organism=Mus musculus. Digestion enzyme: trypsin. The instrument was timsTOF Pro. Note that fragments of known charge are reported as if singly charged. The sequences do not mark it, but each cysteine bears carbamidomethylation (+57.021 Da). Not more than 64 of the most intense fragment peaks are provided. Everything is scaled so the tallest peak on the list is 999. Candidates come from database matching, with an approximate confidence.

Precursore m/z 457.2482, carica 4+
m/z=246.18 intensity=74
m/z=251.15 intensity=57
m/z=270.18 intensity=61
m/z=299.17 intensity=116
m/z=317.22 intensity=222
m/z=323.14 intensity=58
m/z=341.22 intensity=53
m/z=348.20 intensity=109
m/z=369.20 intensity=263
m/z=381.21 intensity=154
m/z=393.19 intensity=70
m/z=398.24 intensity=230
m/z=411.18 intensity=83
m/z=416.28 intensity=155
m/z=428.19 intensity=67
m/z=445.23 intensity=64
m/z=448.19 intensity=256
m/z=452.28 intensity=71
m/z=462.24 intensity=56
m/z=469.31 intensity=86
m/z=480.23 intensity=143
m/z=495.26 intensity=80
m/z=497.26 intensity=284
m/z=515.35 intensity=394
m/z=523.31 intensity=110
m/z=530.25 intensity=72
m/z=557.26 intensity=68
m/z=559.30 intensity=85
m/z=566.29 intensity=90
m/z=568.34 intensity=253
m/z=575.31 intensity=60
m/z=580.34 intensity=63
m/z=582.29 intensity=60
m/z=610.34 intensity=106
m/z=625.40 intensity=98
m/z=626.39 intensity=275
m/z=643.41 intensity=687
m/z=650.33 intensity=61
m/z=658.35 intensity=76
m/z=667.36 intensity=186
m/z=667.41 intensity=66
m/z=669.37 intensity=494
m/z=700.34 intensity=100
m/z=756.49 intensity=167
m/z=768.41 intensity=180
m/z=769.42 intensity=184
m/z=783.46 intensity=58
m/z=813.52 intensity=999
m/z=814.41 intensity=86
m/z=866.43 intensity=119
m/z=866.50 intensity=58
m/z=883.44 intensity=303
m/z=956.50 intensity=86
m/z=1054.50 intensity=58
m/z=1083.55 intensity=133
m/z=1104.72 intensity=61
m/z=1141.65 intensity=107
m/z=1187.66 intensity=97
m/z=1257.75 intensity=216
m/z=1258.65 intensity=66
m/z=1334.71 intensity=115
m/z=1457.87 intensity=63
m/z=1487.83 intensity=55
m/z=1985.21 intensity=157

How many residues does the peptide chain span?
The peptide has 17 residues.

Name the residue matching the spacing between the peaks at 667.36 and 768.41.
The step is 101.05; threonine (T) has residue mass 101.05 and matches it.

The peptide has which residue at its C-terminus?
Arginine, i.e. R.

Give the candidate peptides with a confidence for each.
1) APNPIHLTVDTGLQHGR (confidence 99%)

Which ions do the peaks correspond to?
* 299.17 = int. GLQ
* 323.14 = int. QHG
* 348.20 = int. PIH
* 369.20 = y3
* 445.23 = y12+++
* 462.24 = int. NPIH
* 480.23 = y4-NH3
* 497.26 = y4
* 559.30 = int. PNPIH
* 610.34 = y5
* 650.33 = y6-NH3
* 658.35 = y12-H2O++
* 667.36 = y6
* 768.41 = y7
* 883.44 = y8
* 1083.55 = y10

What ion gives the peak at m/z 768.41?
m/z 768.41 is y7: the last 7 residues (TGLQHGR), charge 1+.

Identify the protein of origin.
Eukaryotic translation initiation factor 3 subunit F (Eif3f, Q9DCH4), residues 198 to 214.

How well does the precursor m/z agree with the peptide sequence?
The calculated m/z comes out at 457.2471, for an error of +2.3 ppm.